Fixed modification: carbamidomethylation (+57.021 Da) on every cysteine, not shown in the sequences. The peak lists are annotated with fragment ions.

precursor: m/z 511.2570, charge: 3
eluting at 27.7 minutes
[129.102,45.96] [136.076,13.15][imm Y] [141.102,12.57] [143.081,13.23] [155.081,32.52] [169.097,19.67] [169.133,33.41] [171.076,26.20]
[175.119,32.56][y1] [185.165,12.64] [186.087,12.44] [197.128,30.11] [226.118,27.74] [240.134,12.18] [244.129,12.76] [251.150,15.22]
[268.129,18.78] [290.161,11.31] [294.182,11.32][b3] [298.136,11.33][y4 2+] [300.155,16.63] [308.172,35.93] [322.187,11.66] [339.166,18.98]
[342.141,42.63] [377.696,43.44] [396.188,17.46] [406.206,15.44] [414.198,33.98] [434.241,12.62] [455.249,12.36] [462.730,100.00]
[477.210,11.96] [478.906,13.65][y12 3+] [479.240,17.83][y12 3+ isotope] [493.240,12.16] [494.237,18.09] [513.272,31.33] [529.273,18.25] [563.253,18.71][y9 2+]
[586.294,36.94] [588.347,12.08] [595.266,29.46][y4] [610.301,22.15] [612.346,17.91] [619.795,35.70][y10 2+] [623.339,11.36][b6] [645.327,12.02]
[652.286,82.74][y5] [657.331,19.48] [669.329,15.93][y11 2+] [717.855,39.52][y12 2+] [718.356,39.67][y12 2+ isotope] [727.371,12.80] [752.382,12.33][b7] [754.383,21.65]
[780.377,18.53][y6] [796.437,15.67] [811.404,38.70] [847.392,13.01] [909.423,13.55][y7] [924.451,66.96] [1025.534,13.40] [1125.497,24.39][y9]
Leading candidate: PPVISEEKGPCYR, confident
Molecular formula: C67H106N18O21S
Monoisotopic mass: 1530.7501 Da
Precursor mass error: -0.6 ppm
Bond coverage: 9 of 12
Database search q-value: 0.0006
Precursor neutral mass: 1530.749 Da
Termini: one end was not made by the enzyme

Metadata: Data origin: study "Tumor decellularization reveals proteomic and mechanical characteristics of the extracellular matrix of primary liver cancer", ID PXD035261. Organism(s): Homo sapiens. Peptides were produced with trypsin as the protease. Peptides were fragmented with HCD and the spectra were recorded on Orbitrap Fusion Lumos.